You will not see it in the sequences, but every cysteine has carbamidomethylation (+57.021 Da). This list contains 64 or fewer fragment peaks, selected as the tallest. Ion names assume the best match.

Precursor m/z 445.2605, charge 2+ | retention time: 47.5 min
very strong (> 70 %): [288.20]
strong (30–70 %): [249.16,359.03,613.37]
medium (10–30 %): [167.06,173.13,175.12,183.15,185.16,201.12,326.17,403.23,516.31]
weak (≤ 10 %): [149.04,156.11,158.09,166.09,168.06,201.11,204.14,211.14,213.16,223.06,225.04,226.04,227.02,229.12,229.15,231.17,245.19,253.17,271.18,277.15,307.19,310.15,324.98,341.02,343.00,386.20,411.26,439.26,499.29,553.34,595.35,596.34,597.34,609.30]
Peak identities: y1 +R (175.12) | y2 +L (288.20) | y3 +D (403.23) | y4 +L (516.31) | y5 +P (613.37) | y5++ (307.19) | b2 +YL (277.15) | y1-NH3 (158.09) | y2-NH3 (271.18) | y3-NH3 (386.20) | y4-NH3 (499.29) | y5-H2O (595.35) | y5-NH3 (596.34) | a2 (249.16) | int. LP-CO (183.15) | int. LD-CO (201.12) | int. LP (211.14) | int. LD (229.12) | int. PLD (326.17) | int. LPLD (439.26)
Leading candidate: YLPLDLR
Conf.: almost certain
Mods: none
Molecular formula: C42H68N10O11
Precursor error: -0.5 ppm
Cleavages seen: 5 of 6
Observed mass: 888.506 Da
Order taken from the database: Y1-L2

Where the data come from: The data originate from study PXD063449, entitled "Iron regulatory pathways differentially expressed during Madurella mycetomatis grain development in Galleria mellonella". The sample under study is from Madurella mycetomatis. Experimental condition: strain: MM55; material: mycelia; treatment: iron limitation; time: 7 days; medium: iron-deplete yeast nitrogen base with glucose and glutamine, pH 6.5; extract: SDS lysate, FASP tryptic digest. Protease used: trypsin. Note that the data were acquired on Q Exactive with HCD fragmentation.